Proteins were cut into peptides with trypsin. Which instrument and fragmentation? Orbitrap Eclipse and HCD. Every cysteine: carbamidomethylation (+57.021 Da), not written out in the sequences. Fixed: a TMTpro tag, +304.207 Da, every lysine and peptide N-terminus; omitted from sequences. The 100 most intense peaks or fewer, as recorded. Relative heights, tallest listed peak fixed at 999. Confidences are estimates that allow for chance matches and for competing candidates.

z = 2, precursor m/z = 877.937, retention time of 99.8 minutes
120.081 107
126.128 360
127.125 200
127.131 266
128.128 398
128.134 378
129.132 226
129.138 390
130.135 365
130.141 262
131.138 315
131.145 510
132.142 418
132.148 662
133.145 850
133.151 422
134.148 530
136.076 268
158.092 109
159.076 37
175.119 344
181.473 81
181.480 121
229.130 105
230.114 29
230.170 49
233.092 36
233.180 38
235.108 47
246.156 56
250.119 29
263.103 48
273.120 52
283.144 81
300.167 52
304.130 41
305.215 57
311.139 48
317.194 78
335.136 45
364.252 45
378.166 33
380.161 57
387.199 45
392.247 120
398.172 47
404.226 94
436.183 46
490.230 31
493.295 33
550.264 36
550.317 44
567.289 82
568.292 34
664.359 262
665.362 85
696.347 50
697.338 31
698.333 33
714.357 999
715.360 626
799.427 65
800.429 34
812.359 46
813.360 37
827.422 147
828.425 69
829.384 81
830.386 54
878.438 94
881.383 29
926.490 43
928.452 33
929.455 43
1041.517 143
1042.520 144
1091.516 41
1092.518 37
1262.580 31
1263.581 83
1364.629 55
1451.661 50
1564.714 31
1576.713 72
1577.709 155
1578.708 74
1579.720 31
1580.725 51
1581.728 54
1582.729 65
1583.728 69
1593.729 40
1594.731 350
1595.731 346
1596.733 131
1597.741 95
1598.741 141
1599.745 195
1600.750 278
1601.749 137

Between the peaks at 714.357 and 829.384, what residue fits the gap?
Observed difference: 115.027. Matching residue: aspartate (D). Residue mass: 115.027.

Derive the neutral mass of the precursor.
Take the m/z, subtract 1.00728, multiply what remains by 2, and you get 1753.859 Da.

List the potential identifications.
STGNYVDFYSAAR
Confidence: secure

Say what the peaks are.
714.36: y6; 133.15: reporter; 132.15: reporter; 715.36: y6 isotope; 134.15: reporter; 131.15: reporter; 133.15: reporter; 132.14: reporter; 128.13: reporter; 129.14: reporter; 128.13: reporter; 130.14: reporter; 126.13: reporter; 175.12: y1; 131.14: reporter; 136.08: imm. Y; 127.13: reporter; 130.14: reporter; 664.36: b4; 129.13: reporter; 127.13: reporter; 827.42: b5; 1042.52: b7 isotope; 1041.52: b7; 392.25: b1; 158.09: y1-NH3; 120.08: imm. F; 229.13: y2-NH3; 404.23: y4; 665.36: b4 isotope; 567.29: y5; 829.38: y7; 283.14: FY-CO internal; 317.19: y3; 828.43: b5 isotope; 799.43: a5; 305.22: whole tag; 380.16: FYS-H2O internal; 246.16: y2; 830.39: y7 isotope; 273.12: TGN internal; 300.17: y3-NH3; 696.35: y6-H2O; 263.10: DF internal; 311.14: FY internal; 398.17: FYS internal; 235.11: DF-CO internal; 812.36: y7-NH3; 436.18: TGNY internal; 364.25: a1; 335.14: GNY internal; 387.20: y4-NH3; 550.32: b3; 926.49: b6; 1091.52: y9; 813.36: y7-NH3 isotope; 1092.52: y9 isotope; 159.08: TG internal; 550.26: y5-NH3; 800.43: a5 isotope; 568.29: y5 isotope; 493.30: b2; 928.45: y8; 378.17: YVD internal; 1262.58: y11; 230.11: SAA internal